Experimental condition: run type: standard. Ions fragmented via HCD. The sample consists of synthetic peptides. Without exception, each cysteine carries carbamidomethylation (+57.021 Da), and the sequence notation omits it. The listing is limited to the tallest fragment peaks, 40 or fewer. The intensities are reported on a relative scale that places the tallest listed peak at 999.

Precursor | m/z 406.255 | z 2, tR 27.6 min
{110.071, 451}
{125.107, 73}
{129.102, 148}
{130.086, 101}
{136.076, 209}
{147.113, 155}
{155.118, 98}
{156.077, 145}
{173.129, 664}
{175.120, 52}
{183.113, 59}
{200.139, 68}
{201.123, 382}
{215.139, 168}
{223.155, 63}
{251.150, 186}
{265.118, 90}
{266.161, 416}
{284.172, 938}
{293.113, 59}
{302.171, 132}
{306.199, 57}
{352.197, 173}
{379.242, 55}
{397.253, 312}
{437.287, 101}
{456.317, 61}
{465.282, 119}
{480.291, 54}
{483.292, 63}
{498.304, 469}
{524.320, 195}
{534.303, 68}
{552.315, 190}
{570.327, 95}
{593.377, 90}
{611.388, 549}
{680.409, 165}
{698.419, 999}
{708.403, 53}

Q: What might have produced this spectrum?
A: {"LSLTLHK": "99%"}

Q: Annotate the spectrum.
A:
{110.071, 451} imm H
{125.107, 73} unknown
{129.102, 148} y(1)-18
{130.086, 101} y(1)-17
{136.076, 209} unknown
{147.113, 155} y(1)
{155.118, 98} unknown
{156.077, 145} unknown
{173.129, 664} a(2)
{175.120, 52} unknown
{183.113, 59} b(2)-18
{200.139, 68} unknown
{201.123, 382} b(2)
{215.139, 168} internal-LT
{223.155, 63} internal-LH-28
{251.150, 186} internal-LH
{265.118, 90} unknown
{266.161, 416} y(2)-18
{284.172, 938} y(2)
{293.113, 59} unknown
{302.171, 132} internal-SLT
{306.199, 57} y(5)(2+)
{352.197, 173} internal-TLH
{379.242, 55} unknown
{397.253, 312} y(3)
{437.287, 101} unknown
{456.317, 61} unknown
{465.282, 119} internal-LTLH
{480.291, 54} y(4)-18
{483.292, 63} unknown
{498.304, 469} y(4)
{524.320, 195} unknown
{534.303, 68} unknown
{552.315, 190} unknown
{570.327, 95} unknown
{593.377, 90} y(5)-18
{611.388, 549} y(5)
{680.409, 165} y(6)-18
{698.419, 999} y(6)
{708.403, 53} unknown